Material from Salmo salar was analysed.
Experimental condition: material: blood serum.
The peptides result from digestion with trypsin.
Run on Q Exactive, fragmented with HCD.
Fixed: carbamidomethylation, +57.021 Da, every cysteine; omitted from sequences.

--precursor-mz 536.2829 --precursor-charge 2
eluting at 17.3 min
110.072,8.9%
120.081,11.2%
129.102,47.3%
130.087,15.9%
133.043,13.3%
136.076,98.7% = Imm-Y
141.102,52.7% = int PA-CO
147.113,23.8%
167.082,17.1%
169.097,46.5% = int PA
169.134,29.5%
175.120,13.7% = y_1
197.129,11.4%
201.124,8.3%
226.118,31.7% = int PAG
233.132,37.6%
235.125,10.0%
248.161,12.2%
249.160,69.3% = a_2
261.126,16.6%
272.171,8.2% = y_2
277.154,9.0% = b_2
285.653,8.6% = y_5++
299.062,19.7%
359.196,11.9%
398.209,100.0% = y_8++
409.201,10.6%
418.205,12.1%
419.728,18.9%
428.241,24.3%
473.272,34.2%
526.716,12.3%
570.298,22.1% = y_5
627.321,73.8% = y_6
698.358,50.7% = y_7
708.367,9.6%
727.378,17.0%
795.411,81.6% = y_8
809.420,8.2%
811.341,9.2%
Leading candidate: IYPAGPNSPR (secure)
Modified residues: none
Calculated monoisotopic mass: 1070.5509 Da
Mass error: +0.3 ppm
Matched intensity: 60%
Organism: Salmo salar
Measured neutral mass: 1070.551 Da